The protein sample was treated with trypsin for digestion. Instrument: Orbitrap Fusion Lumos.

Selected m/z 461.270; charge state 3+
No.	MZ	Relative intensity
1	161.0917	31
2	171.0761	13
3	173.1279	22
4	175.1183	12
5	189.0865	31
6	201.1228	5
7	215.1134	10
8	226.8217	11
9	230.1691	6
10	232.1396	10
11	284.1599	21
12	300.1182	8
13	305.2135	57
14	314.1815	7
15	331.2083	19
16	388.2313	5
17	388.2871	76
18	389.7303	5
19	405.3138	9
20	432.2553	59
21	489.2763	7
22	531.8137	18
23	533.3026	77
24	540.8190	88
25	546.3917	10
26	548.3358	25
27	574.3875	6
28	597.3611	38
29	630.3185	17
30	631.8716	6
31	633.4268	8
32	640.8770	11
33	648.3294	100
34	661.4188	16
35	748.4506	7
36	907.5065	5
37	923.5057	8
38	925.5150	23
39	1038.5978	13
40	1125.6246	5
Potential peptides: {"TSLK[TMTpro]DTTVGR": 0.99}
Explained intensity: 79%
Bond coverage: 9 of 9
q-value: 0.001
Order not shown by the fragments: none
Assignments:
a2 161.0917
b2-H2O 171.0761
internal SL-CO 173.1279
y1 175.1183
b2 189.0865
internal SL 201.1228
y2-NH3 215.1134
y2 232.1396
b3-H2O 284.1599
whole tag 305.2135
y3-NH3 314.1815
y3 331.2083
y4 432.2553
y7-H2O²⁺ 531.8137
y5 533.3026
y7²⁺ 540.8190
internal LK[TMTpro] 546.3917
internal K[TMTpro]D 548.3358
y8²⁺ 597.3611
y6-H2O 630.3185
y9-H2O²⁺ 631.8716
internal SLK[TMTpro] 633.4268
y9²⁺ 640.8770
y6 648.3294
internal LK[TMTpro]D 661.4188
internal SLK[TMTpro]D 748.4506